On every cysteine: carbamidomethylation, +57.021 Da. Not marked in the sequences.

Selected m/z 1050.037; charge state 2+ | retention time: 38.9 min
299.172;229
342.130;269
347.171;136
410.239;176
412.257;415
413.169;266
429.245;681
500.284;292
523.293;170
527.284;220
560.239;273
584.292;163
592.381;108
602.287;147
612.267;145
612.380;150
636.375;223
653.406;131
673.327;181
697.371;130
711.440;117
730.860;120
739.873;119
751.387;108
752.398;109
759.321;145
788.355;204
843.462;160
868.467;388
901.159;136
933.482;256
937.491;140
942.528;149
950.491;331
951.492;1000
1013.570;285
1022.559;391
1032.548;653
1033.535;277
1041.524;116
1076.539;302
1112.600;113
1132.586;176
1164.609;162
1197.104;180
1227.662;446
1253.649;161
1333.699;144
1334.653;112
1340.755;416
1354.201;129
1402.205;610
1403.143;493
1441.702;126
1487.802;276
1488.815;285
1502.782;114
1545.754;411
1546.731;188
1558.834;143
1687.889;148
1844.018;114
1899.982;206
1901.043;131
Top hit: AQPDEAFIDVAVETLAPNAK
Posterior probability: 0.99
Modifications: none
Formula: C93H147N23O32
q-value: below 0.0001
From protein: 28 kDa outer membrane protein (MXAN_7203, Q1CWA7)
Position in protein: 52-71
Organism: Myxococcus xanthus
Observed mass: 2098.059 Da
Stretches of unproven order: A1-Q2, P3-D4, D9-V10, E13-L15, P17-K20
Fragment ions: 342.130 = int(PDE), 413.169 = int(PDEA), 429.245 = y4, 500.284 = y5, 560.239 = int(PDEAF), 612.267 = b6, 759.321 = b7, 843.462 = y8, 942.528 = y9, 950.491 = y18(2+), 1013.570 = y10, 1041.524 = prec-NH3(2+), 1227.662 = y12, 1340.755 = y13, 1487.802 = y14, 1488.815 = y14 13C, 1558.834 = y15, 1687.889 = y16, 1899.982 = y18

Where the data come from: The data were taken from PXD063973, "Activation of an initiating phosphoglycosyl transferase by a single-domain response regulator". Sample from Myxococcus xanthus DK 1622. Experimental condition: strain: DK1622 background; material: cells. Proteolysis was carried out with trypsin. Acquisition: HCD on Orbitrap Exploris 480.